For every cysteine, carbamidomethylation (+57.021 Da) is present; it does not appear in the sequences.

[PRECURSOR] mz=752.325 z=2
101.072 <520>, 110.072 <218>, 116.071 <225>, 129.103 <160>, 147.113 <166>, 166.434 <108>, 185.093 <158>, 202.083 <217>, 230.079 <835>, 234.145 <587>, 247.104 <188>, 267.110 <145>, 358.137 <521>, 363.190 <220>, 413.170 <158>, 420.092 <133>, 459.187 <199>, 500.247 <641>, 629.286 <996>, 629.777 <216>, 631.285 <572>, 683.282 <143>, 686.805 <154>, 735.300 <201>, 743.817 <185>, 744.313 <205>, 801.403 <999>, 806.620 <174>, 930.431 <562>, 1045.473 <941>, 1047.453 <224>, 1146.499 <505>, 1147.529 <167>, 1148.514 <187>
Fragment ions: 147.11 is y1+ +K, 234.15 is y2+ +S, 363.19 is y3+ +E, 500.25 is y4+ +H, 631.29 is y5+ +M, 801.40 is y7+ +GI, 930.43 is y8+ +E, 1045.47 is y9+ +N[Deamidated], 1146.50 is y10+ +T, 230.08 is b2+ +ND, 358.14 is b3+ +Q, 459.19 is b4+ +T, 129.10 is y1-H2O+, 629.29 is y11-NH3++, 202.08 is a2+, 743.82 is precursor-NH3++, 267.11 is int HE, 101.07 is Imm-Q, 110.07 is Imm-H, 744.31 is precursor-NH3++ M+1
Possible identities:
#1 NDQTN[Deamidated]EGIMHESK, 0.99
PTMs: deamidation on N5
Calculated mass: 1502.6307 Da
Matched intensity: 79%
Bond coverage: 10 of 12
Source protein: Carbamoyl-phosphate synthase [ammonia], mitochondrial (CPS1, P31327)
Order not fixed by the main ion series: N1-D2, G7-I8

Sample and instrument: Taxonomy: Homo sapiens. Fragmented by HCD.